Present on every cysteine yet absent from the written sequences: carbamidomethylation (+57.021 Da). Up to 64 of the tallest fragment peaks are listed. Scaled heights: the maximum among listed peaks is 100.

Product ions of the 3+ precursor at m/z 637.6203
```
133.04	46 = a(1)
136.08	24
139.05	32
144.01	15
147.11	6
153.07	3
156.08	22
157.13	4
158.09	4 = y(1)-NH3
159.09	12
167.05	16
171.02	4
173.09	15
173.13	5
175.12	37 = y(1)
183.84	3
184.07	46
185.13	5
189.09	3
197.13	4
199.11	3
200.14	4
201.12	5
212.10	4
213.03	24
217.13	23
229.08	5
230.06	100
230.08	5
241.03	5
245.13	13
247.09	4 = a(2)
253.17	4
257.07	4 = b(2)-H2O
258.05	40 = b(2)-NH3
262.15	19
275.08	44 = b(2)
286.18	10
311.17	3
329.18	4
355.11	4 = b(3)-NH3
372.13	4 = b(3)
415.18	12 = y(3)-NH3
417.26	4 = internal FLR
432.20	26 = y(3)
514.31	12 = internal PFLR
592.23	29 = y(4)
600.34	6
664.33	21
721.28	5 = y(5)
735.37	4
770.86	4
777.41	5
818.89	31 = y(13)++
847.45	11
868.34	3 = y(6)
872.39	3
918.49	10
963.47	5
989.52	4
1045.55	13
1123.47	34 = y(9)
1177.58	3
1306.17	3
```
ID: CNPFLRPGTFECPCR - secure
Calculated monoisotopic mass: 1909.8386 Da; Matched intensity: 39%; Cleavages seen: 8 of 14; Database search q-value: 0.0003; Residues whose order the peaks leave open: C1-N2, F4-R6, P7-T9, P13-C14

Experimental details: The protease here was trypsin. Source instrument: Q Exactive.